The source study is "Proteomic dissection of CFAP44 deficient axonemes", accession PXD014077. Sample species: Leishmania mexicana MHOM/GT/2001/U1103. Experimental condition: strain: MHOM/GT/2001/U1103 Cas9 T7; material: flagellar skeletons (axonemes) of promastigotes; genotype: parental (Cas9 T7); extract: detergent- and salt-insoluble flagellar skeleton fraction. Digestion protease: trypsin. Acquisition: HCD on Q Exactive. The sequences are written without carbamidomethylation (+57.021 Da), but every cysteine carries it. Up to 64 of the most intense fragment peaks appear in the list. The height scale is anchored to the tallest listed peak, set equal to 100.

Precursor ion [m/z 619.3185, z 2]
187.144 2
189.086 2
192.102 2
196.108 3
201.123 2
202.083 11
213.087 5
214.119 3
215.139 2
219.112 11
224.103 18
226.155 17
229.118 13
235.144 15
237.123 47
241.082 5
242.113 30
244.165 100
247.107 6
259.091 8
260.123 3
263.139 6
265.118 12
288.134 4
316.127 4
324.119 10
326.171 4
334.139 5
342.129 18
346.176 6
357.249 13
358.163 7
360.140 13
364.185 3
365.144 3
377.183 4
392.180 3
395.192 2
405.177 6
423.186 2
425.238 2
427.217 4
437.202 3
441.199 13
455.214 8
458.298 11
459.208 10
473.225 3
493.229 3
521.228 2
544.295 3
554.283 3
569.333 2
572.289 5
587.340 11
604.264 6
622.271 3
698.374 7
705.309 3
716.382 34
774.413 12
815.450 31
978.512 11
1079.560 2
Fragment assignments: 244.165 -> y2 +PK, 357.249 -> y3 +L, 458.298 -> y4 +T, 587.340 -> y5 +E, 716.382 -> y6 +E, 815.450 -> y7 +V, 978.512 -> y8 +Y, 1079.560 -> y9 +T, 260.123 -> b3 +AST, 423.186 -> b4 +Y, 226.155 -> y2-H2O, 569.333 -> y5-H2O, 698.374 -> y6-H2O, 242.113 -> b3-H2O, 405.177 -> b4-H2O, 395.192 -> a4, 187.144 -> internal TL-CO, 189.086 -> internal ST, 201.123 -> internal VE-CO, 215.139 -> internal TL, 229.118 -> internal VE, 235.144 -> internal YV-CO, 237.123 -> internal TY-CO, 241.082 -> internal EE-H2O, 247.107 -> internal TY-H2O, 259.091 -> internal EE, 263.139 -> internal YV, 265.118 -> internal TY, 342.129 -> internal EET-H2O, 346.176 -> internal TYV-H2O, 358.163 -> internal VEE, 360.140 -> internal EET, 364.185 -> internal TYV, 392.180 -> internal YVE, 459.208 -> internal VEET, 473.225 -> internal EETL, 493.229 -> internal TYVE
Suggested sequence: ASTYVEETLPK (confident)
Chemical formula: C55H88N12O20
Calculated mass: 1236.6238 Da
Mass error: -1.1 ppm
Bonds covered: 8 of 10
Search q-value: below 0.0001
Organism: Leishmania mexicana
Measured neutral mass: 1236.622 Da
Stretches of unproven order: A1-S2, P10-K11